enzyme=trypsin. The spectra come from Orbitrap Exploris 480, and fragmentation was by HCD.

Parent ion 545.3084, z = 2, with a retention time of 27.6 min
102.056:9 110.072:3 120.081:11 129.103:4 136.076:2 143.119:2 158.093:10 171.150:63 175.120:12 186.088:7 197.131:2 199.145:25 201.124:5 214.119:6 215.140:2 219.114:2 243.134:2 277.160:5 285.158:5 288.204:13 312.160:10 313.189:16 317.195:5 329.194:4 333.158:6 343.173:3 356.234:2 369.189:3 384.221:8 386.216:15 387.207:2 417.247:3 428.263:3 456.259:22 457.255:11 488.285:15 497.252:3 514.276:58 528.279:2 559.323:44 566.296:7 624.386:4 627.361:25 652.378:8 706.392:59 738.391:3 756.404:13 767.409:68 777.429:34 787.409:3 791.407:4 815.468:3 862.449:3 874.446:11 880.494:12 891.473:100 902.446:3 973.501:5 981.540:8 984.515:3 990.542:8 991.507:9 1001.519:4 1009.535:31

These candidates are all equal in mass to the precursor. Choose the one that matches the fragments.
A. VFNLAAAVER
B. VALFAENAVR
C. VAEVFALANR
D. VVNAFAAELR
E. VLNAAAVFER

The peptide is VVNAFAAELR (D).

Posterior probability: 0.99
Identified fragments:
| m/z | ion |
|---|---|
| 891.473 | y8 |
| 171.150 | a2 |
| 706.392 | y6 |
| 559.323 | y5 |
| 777.429 | y7 |
| 199.145 | b2 |
| 313.189 | b3 |
| 488.285 | y4 |
| 288.204 | y2 |
| 175.120 | y1 |
| 120.081 | immonium F |
| 874.446 | y8-NH3 |
| 158.093 | y1-NH3 |
| 102.056 | immonium E |
| 990.542 | y9 |
| 186.088 | int(NA) |
| 214.119 | int(VN) |
| 333.158 | int(NAF) |
| 285.158 | int(VNA) |
| 417.247 | y3 |
| 243.134 | int(EL) |
| 215.140 | int(EL-CO) |
| 219.114 | int(AF) |
Further peaks fit a co-eluting peptide: RGEIPVDIELGAGPGR [z=3] - y3 329.194, b3 343.173, y4 386.216, b4 456.259, y5 457.255, y6 514.276, y7 627.361, b6 652.378, y8 756.404, b7 767.409, b8 880.494, y10 984.515, b9 1009.535